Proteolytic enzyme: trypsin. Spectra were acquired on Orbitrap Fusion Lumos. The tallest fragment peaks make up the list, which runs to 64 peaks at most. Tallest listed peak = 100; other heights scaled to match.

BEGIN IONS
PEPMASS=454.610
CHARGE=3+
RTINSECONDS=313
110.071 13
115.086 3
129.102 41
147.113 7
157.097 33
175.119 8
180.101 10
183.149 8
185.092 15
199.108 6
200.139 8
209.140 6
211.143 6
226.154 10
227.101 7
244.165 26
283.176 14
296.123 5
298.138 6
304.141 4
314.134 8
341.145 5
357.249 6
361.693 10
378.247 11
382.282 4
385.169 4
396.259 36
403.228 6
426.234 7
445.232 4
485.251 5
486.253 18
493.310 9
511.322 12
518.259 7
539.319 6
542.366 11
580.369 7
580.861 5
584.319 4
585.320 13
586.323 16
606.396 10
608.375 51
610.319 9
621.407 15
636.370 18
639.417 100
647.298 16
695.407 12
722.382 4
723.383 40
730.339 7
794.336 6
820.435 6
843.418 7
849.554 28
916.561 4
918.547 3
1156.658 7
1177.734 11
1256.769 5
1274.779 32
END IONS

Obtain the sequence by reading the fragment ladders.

The precursor at m/z 454.610, charge 3+, has a neutral mass of 1360.808 Da.

In the y series, reading runs from the C-terminus and begins at water plus a proton (19.018):
y1 147.113: +128.095 = K
y2 244.165: +97.052 = P
y3 357.249: +113.084 = L/I
y5 542.366: +185.117 = a gap, perhaps G + K
y6 639.417: +97.051 = P
y8 849.554: +210.137 = a gap, perhaps L/I + P
y ion 1177.734: +328.180 = residues not identified by this step
y ion 1274.779: +97.045 = P
Subtracting the last y ion from MH+: 87.04 = S

The b series is read from the N-terminus and starts from a proton (1.007):
b2 185.092: +184.085 = a gap, perhaps P + S
b3 314.134: +129.042 = E
b4 385.169: +71.035 = A
b6 610.319: +225.150 = a gap, perhaps K + P

Joining the ladders at b 385.169 and y 849.554: 128.10 = K
Joining the ladders at b 610.319 and y 849.554: 97.05 = P
Joining the ladders at b 610.319 and y 639.417: 113.09 = L/I

That gives SPEAKPLP<gap 185.117>LPK; these steps do not settle the rest. L = Leu or Ile.

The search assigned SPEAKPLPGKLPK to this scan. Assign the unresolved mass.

GK weighs 185.116, for the gap of 185.117.
Total: 1360.808 Da calculated, 1360.808 Da from the precursor.

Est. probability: 0.99
Ion assignments: 129.10: y1-H2O, 147.11: y1, 157.10: a2, 185.09: b2, 226.15: y2-H2O, 244.17: y2, 283.18: internal-PGK, 296.12: b3-H2O, 298.14: internal-PEA, 314.13: b3, 357.25: y3, 385.17: b4, 396.26: internal-LPGK, 426.23: internal-PEAK, 493.31: internal-PLPGK, 542.37: y5, 580.37: y11-H2O^2, 606.40: internal-PLPGKL, 610.32: b6, 636.37: internal-PEAKPL, 639.42: y6, 849.55: y8, 1177.73: y11, 1256.77: y12-H2O, 1274.78: y12